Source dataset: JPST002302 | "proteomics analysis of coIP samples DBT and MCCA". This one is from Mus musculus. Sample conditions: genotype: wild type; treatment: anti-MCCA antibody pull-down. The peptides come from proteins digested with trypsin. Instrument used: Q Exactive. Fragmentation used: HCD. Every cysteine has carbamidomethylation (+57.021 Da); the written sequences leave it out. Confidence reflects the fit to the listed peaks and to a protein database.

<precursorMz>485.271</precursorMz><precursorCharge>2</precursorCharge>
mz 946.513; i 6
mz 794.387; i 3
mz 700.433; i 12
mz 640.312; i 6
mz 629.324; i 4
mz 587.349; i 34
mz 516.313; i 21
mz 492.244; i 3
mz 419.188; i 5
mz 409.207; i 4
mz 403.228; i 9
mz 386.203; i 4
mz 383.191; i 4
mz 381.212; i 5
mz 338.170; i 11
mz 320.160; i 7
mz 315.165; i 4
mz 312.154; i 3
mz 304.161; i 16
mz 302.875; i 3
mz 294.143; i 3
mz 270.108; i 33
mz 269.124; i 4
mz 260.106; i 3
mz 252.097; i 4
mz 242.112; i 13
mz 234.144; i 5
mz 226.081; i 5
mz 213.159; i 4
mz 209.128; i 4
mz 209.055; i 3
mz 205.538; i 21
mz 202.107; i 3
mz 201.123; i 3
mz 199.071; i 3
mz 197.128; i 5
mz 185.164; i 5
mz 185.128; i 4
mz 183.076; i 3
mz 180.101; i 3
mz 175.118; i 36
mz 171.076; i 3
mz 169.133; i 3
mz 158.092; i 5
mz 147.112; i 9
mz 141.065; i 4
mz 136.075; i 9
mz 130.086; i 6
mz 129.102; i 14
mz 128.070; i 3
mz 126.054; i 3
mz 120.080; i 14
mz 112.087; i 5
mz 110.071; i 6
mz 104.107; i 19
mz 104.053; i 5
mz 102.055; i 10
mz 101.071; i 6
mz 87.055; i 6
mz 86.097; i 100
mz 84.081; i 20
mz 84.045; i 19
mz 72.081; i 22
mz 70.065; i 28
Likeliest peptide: [+26.0157]-ENIAIVER [strong, 90%]
Calculated monoisotopic mass: 968.5291 Da
Explained intensity: 57%
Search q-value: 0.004
Observed mass: 968.527 Da
Explained peaks:
mz 946.513; i 6; label unknown
mz 794.387; i 3; label unknown
mz 700.433; i 12; label y6
mz 640.312; i 6; label unknown
mz 629.324; i 4; label unknown
mz 587.349; i 34; label y5
mz 516.313; i 21; label y4
mz 492.244; i 3; label unknown
mz 419.188; i 5; label unknown
mz 409.207; i 4; label unknown
mz 403.228; i 9; label y3
mz 386.203; i 4; label y3-NH3
mz 383.191; i 4; label b3
mz 381.212; i 5; label unknown
mz 338.170; i 11; label unknown
mz 320.160; i 7; label unknown
mz 315.165; i 4; label unknown
mz 312.154; i 3; label unknown
mz 304.161; i 16; label y2
mz 302.875; i 3; label unknown
mz 294.143; i 3; label unknown
mz 270.108; i 33; label b2
mz 269.124; i 4; label unknown
mz 260.106; i 3; label unknown
mz 252.097; i 4; label b2-H2O
mz 242.112; i 13; label a2
mz 234.144; i 5; label unknown
mz 226.081; i 5; label unknown
mz 213.159; i 4; label IV internal
mz 209.128; i 4; label unknown
mz 209.055; i 3; label unknown
mz 205.538; i 21; label unknown
mz 202.107; i 3; label unknown
mz 201.123; i 3; label unknown
mz 199.071; i 3; label unknown
mz 197.128; i 5; label unknown
mz 185.164; i 5; label IV-CO internal
mz 185.128; i 4; label IA internal
mz 183.076; i 3; label unknown
mz 180.101; i 3; label unknown
mz 175.118; i 36; label y1
mz 171.076; i 3; label unknown
mz 169.133; i 3; label unknown
mz 158.092; i 5; label y1-NH3
mz 147.112; i 9; label unknown
mz 141.065; i 4; label unknown
mz 136.075; i 9; label unknown
mz 130.086; i 6; label unknown
mz 129.102; i 14; label unknown
mz 128.070; i 3; label a1
mz 126.054; i 3; label unknown
mz 120.080; i 14; label unknown
mz 112.087; i 5; label Imm-R-NH3
mz 110.071; i 6; label unknown
mz 104.107; i 19; label unknown
mz 104.053; i 5; label unknown
mz 102.055; i 10; label Imm-E
mz 101.071; i 6; label unknown
mz 87.055; i 6; label Imm-N
mz 86.097; i 100; label Imm-L/I
mz 84.081; i 20; label unknown
mz 84.045; i 19; label Imm-E-H2O
mz 72.081; i 22; label Imm-V
mz 70.065; i 28; label unknown